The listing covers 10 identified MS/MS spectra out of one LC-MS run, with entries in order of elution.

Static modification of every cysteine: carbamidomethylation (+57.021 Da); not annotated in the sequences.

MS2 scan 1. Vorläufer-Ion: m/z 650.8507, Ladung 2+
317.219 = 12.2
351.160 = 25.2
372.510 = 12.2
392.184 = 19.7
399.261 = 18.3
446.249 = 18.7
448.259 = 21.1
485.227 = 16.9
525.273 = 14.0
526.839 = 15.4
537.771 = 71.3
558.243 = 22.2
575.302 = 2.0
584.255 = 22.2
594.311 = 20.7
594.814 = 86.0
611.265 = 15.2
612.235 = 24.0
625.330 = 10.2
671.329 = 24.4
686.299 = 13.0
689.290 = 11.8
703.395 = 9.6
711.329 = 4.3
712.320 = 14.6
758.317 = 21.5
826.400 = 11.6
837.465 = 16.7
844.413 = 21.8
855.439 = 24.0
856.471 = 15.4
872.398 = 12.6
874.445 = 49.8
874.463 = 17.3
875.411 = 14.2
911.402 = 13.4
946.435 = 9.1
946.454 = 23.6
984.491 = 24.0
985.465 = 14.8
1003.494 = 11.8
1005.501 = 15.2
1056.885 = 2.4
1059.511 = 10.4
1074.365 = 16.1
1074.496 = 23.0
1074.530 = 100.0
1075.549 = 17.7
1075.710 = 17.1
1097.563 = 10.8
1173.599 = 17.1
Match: LIAEGNKEELGK (confidence 0.99)
Interpreted peaks:
317.22,y3+
446.25,y4+
575.30,y5+
703.40,y6+
874.46,y8+
1003.49,y9+
1074.53,y10+
537.77,y10++
594.31,y11++
855.44,b8+
984.49,b9+
1097.56,b10+

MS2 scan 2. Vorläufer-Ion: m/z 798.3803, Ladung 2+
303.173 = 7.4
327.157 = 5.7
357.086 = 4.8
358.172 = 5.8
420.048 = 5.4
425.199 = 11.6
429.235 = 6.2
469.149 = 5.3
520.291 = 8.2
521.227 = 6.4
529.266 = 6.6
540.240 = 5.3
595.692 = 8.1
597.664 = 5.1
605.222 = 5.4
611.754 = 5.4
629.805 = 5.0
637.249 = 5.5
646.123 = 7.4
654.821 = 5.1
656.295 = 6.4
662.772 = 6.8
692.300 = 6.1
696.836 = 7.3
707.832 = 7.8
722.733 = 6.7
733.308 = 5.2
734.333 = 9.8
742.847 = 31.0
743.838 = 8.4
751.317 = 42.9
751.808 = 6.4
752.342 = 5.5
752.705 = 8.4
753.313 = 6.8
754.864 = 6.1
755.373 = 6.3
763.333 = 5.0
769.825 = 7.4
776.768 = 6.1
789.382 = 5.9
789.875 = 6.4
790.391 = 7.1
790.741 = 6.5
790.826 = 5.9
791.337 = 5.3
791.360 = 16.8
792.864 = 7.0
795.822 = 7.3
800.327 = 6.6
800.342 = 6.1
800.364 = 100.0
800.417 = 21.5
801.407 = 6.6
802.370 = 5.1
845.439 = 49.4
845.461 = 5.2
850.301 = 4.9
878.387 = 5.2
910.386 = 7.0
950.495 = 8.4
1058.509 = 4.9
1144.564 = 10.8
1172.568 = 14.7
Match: VTYRPLDPDNYDK (confidence 0.90)
Interpreted peaks:
425.20,y3+
751.32,y6+
520.29,b4+
845.46,b7+
529.27,b9++
521.23,y4-H2O+
637.25,y5-NH3+
733.31,y6-H2O+
789.38,prec-H2O++
789.88,prec-NH3++

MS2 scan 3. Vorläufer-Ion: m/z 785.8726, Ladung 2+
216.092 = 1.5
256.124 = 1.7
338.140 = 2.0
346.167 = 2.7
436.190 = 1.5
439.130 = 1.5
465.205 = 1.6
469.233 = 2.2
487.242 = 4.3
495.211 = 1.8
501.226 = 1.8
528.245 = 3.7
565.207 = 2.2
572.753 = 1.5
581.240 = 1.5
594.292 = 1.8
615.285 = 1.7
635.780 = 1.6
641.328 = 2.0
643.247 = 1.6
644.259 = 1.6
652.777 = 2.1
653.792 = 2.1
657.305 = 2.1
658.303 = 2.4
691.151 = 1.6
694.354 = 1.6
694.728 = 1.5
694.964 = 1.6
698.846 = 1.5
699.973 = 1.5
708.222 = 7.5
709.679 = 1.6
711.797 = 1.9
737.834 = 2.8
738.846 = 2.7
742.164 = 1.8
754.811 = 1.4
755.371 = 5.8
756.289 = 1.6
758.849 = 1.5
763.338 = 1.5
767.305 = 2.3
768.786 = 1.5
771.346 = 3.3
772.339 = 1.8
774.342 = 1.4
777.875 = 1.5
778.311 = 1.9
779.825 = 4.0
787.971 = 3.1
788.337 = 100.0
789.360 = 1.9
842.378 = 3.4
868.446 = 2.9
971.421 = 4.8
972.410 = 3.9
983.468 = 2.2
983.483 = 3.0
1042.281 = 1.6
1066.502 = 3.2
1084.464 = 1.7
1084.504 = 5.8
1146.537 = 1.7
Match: SAGASIIEAGTSESYK (confidence 0.90)
Interpreted peaks:
771.35,y7+
842.38,y8+
971.42,y9+
1084.50,y10+
216.09,b3+
487.24,b6+
1066.50,y10-H2O+
469.23,b6-H2O+

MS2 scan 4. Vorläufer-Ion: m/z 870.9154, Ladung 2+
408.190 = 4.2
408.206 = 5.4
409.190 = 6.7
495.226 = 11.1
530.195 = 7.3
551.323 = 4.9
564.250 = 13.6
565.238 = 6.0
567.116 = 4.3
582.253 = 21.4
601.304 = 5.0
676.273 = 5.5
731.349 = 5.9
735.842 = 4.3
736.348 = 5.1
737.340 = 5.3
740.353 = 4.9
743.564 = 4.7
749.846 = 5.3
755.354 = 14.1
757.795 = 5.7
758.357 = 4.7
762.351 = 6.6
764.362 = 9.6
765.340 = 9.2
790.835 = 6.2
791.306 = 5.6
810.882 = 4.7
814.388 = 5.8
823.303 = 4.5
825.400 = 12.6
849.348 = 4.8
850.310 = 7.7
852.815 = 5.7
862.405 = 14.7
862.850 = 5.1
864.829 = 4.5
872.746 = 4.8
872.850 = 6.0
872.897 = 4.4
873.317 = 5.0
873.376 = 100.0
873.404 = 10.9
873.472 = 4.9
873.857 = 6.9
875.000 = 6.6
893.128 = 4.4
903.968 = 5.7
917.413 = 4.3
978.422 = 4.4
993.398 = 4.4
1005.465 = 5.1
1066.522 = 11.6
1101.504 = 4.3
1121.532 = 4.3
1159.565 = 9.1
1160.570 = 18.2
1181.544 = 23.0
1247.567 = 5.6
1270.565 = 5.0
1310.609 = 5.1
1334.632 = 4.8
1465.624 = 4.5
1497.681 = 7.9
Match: NVGHSSPGPCYLLDPK (confidence 0.90)
Interpreted peaks:
1159.57,y10+
735.84,y13++
764.36,y14++
408.21,b4+
495.23,b5+
582.25,b6+
736.35,b8+
993.40,b10+
1497.68,b14+
755.35,y14-H2O++
564.25,b6-H2O+
565.24,b6-NH3+
408.19,b9-H2O++
862.41,prec-NH3++

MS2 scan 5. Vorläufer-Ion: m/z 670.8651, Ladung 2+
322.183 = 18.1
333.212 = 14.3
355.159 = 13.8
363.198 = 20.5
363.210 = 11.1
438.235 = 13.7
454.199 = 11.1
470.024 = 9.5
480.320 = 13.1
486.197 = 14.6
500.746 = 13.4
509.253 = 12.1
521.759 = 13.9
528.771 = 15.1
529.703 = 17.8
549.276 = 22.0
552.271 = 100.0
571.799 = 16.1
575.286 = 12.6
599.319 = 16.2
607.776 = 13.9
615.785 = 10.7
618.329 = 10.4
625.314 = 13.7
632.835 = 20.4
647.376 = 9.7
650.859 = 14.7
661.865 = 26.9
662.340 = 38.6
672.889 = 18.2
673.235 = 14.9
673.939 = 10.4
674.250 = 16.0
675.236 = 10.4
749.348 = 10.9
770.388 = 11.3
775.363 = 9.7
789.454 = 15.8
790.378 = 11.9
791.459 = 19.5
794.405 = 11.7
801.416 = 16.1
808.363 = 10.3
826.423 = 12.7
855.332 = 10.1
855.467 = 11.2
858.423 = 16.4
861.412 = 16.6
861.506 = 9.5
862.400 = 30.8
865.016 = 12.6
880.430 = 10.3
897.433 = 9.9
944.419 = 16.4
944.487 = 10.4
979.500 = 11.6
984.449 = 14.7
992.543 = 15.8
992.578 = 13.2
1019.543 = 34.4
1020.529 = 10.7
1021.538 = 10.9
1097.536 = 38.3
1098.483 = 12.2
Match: LLPRPPDTEFR (confidence 0.90)
Interpreted peaks:
322.18,y2+
552.27,y4+
861.41,y7+
509.25,y8++
480.32,b4+
789.45,b7+
1019.54,b9+
500.75,y8-NH3++
1097.54,y9-NH3+
575.29,b10-NH3++
661.87,prec-H2O++
662.34,prec-NH3++

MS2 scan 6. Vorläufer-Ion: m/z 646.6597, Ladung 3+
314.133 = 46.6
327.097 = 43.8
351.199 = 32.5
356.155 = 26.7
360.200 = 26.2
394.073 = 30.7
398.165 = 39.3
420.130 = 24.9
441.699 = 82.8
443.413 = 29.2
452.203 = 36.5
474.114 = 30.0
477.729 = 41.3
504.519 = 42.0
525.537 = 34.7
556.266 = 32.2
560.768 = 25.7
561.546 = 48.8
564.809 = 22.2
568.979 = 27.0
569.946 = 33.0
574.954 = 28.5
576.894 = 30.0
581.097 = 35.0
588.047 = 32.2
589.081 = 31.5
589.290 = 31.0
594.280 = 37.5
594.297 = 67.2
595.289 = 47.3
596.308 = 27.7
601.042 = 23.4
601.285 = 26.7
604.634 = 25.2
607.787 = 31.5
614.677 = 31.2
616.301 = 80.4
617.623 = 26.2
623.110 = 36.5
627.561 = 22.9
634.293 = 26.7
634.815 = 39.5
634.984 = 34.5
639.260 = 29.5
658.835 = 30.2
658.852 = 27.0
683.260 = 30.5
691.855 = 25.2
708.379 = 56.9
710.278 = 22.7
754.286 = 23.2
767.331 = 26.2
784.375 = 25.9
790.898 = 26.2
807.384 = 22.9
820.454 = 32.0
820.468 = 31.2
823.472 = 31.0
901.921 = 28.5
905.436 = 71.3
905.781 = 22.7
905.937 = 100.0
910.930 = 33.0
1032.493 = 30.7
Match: KSDVEDHAVHLLFSANR (confidence 0.90)
Interpreted peaks:
360.20,y3+
594.30,y5+
820.47,y7+
574.95,y15+++
905.44,y16++
441.70,b8++
616.30,b11++
314.13,b3-NH3+
607.79,b11-NH3++
905.94,y16++ M+1

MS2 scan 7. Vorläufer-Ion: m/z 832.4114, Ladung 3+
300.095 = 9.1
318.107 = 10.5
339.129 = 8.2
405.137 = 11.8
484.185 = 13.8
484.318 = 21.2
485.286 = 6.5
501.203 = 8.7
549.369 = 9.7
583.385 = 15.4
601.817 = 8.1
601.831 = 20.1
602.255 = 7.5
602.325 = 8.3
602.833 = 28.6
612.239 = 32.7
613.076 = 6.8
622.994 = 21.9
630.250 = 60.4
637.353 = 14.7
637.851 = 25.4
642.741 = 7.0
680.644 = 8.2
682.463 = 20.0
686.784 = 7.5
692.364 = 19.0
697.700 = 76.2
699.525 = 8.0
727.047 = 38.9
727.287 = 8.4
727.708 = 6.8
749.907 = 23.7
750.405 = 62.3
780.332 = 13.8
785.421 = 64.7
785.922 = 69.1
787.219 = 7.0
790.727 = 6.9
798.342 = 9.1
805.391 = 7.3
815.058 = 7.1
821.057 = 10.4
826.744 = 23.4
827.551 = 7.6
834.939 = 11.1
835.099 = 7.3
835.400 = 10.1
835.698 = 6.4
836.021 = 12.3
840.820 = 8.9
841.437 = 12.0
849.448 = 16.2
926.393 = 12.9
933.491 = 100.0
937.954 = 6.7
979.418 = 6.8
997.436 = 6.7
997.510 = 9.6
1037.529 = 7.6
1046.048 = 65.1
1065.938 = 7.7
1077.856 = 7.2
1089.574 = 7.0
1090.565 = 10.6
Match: EGMSPQPAQAPQAPGDNHVVPVLR (confidence 0.90)
Interpreted peaks:
484.32,y4+
583.39,y5+
682.46,y6+
601.83,y11++
637.35,y12++
749.91,y14++
785.42,y15++
849.45,y16++
933.49,y18++
997.51,y19++
1046.05,y20++
1089.57,y21++
318.11,b3+
405.14,b4+
630.25,b6+
727.29,b7+
798.34,b8+
926.39,b9+
997.44,b10+
692.36,y13-H2O++
1037.53,y20-NH3++
300.10,b3-H2O+
484.19,b5-H2O+
612.24,b6-H2O+
780.33,b8-H2O+
979.42,b10-H2O+
602.26,a6+
826.74,prec-NH3+++
785.92,y15++ M+1

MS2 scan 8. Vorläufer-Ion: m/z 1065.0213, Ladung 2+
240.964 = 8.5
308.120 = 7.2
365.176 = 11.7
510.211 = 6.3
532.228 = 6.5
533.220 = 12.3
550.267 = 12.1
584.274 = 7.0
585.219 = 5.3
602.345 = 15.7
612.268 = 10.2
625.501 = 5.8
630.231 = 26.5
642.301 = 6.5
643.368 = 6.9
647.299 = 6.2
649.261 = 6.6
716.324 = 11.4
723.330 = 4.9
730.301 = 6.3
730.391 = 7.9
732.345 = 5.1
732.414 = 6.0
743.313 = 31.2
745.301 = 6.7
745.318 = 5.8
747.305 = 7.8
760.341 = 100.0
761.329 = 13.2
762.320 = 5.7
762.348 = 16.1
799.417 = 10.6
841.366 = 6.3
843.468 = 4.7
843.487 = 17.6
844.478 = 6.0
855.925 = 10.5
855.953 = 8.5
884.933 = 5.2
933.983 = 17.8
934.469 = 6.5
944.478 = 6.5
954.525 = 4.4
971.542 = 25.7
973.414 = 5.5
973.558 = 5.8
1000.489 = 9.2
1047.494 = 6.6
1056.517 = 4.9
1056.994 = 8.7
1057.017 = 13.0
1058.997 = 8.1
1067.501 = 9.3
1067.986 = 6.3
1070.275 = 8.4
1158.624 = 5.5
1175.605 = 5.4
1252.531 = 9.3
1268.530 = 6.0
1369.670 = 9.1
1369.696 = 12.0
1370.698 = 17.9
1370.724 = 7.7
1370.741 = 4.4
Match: MMVGNNLPDWQLQQLVDK (confidence 0.90)
Interpreted peaks:
602.35,y5+
843.49,y7+
971.54,y8+
1369.70,y11+
933.98,y16++
533.22,b5+
760.34,b7+
954.53,y8-NH3+
630.23,b6-NH3+
743.31,b7-NH3+
1268.53,b11-H2O+
732.35,a7+
1056.52,prec-NH3++
1370.70,y11+ M+1

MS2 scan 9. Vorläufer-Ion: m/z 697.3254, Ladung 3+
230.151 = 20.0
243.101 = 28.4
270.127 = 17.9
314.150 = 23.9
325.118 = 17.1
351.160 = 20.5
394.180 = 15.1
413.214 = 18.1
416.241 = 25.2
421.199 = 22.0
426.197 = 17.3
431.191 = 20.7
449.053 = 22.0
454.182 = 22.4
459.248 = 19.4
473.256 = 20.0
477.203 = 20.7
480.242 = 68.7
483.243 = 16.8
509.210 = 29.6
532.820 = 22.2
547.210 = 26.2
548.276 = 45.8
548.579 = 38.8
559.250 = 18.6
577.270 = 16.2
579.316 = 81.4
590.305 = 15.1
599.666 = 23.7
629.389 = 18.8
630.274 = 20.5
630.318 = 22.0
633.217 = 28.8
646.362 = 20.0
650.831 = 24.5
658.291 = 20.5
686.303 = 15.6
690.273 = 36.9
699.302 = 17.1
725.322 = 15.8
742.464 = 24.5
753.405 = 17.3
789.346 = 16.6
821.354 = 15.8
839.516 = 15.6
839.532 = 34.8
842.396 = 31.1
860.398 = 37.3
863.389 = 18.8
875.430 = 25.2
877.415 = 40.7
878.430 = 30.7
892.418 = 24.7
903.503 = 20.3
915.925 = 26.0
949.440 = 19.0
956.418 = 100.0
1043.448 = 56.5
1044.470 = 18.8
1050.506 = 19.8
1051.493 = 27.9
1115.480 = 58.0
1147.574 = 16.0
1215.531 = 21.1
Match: GLMVYANQVASDMMVSVM[Oxidation]K (confidence 0.90)
Interpreted peaks:
480.24,y4+
579.32,y5+
421.20,y7++
956.42,y8+
1043.45,y9+
877.42,b8+
892.42,y8-CH4SO+
413.21,internal ANQV
477.20,internal YANQ

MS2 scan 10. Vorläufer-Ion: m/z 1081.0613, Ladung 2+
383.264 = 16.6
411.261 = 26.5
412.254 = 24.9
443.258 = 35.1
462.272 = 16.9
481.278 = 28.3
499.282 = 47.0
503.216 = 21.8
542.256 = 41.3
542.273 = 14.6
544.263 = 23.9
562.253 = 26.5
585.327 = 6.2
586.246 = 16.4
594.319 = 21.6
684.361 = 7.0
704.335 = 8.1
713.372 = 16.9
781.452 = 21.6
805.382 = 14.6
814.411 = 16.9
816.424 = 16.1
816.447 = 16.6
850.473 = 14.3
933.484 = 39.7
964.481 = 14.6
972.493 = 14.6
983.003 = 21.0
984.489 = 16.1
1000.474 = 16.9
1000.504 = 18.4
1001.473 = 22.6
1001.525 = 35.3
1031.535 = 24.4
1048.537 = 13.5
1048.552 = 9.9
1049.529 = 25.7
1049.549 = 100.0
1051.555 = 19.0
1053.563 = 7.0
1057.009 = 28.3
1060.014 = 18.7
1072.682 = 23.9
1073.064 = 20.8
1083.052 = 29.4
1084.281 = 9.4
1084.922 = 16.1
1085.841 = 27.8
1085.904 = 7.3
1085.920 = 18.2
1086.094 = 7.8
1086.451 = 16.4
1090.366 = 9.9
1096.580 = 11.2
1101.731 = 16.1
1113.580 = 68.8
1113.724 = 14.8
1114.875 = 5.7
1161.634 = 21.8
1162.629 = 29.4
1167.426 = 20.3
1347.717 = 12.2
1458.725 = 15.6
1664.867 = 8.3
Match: TPVLSSQTWLPNPVVYMTK (confidence 0.90)
Interpreted peaks:
542.26,y4+
1048.55,y9+
1161.63,y10+
1347.72,y11+
411.26,b4+
585.33,b6+
713.37,b7+
1000.50,b9+
1113.58,b10+
933.48,y8-H2O+
1031.54,y9-NH3+
1096.58,b10-NH3+
383.26,a4+
1162.63,y10+ M+1

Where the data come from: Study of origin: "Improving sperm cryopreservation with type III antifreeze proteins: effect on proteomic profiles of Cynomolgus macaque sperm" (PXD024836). The sample: organism: Macaca fascicularis; material: sperm. Peptides were produced with trypsin as the protease. The data come from timsTOF Pro.